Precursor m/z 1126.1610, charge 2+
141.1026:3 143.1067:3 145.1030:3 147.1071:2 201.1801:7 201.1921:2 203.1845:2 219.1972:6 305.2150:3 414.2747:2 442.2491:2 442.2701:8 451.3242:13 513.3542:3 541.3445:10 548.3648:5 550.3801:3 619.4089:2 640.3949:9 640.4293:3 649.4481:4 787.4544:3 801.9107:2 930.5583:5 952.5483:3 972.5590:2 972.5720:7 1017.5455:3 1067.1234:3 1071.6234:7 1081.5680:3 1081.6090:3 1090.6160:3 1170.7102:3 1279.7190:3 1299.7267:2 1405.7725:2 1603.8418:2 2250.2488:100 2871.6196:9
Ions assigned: y1 (451.3242); y2 (550.3801); y3 (649.4481); y6 (952.5483); y7 (1081.5680); y9 (1279.7190); b1 (442.2701); b2 (541.3445); b6 (972.5590); b7 (1071.6234); b8 (1170.7102); b9 (1299.7267); b12++ (801.9107); a1 (414.2747); a2 (513.3542)
Rank 1: [iTRAQ8plex]-HVVFGQVVEGMDVVK[iTRAQ8plex] [near certain]
PTMs: an iTRAQ 8-plex tag on the N-terminus and an iTRAQ 8-plex tag on K15 | Intensity explained: 27% | Backbone bonds with an ion: 9 of 14 | From protein: Peptidyl-prolyl cis-trans isomerase (Ahy_A03g016268, A0A0A6ZDN9) | Location: 133-147 | Taxon: Arachis hypogaea | Order not shown by the fragments: V3-Q6, G10-D12

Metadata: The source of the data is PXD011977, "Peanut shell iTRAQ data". Derived from Arachis hypogaea. Experimental condition: run type: fraction series; material: shell; extract: high-pH reversed-phase peptide fraction; itraq channels: mixed treatment conditions. The digestion used trypsin. The data come from TripleTOF 5600.